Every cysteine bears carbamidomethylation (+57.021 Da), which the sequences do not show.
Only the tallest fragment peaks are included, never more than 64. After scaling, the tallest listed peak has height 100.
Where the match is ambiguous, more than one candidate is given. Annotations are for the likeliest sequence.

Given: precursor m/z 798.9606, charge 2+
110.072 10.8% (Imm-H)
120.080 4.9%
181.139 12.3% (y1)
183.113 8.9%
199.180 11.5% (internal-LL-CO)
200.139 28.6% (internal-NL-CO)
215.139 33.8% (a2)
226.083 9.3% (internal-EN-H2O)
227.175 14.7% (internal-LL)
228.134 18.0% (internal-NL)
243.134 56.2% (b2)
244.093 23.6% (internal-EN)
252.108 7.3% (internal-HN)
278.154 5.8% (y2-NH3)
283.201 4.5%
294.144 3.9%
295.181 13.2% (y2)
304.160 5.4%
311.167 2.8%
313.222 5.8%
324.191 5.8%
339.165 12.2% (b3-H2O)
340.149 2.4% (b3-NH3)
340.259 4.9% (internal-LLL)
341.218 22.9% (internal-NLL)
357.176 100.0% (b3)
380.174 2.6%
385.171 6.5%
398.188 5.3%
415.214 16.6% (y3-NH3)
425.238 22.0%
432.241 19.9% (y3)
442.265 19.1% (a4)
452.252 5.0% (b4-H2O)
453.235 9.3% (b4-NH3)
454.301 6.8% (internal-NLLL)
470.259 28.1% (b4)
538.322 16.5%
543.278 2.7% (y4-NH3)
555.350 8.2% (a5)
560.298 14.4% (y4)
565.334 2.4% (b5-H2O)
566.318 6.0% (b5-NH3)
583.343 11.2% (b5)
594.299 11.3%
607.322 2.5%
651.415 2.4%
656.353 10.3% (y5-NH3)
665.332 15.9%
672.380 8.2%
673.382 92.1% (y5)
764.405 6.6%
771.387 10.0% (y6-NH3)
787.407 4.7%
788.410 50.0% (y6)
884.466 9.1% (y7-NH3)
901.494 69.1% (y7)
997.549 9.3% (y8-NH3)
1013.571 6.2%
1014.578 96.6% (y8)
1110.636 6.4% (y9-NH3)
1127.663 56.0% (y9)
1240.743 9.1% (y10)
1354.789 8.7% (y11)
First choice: LENLLLLDLQHNR(+6.02) 99%
Modifications: a heavy SILAC label on R13
Mass error: -1.5 ppm
Explained intensity: 86%
Backbone bonds with an ion: 11 of 12
Source protein: Prolargin (PRELP, P51888)
Measured neutral mass: 1595.907 Da
Residues the ladder does not order: L1-E2

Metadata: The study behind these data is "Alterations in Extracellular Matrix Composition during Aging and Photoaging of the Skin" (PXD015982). The sample material stems from Homo sapiens. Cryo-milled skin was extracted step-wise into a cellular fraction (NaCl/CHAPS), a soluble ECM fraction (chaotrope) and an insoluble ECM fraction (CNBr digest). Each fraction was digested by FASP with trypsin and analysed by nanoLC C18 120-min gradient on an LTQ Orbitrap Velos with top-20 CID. Recorded for this sample: material: skin, forearm (sun-exposed). Digestion protease: trypsin. Analysis was carried out on LTQ Orbitrap Velos.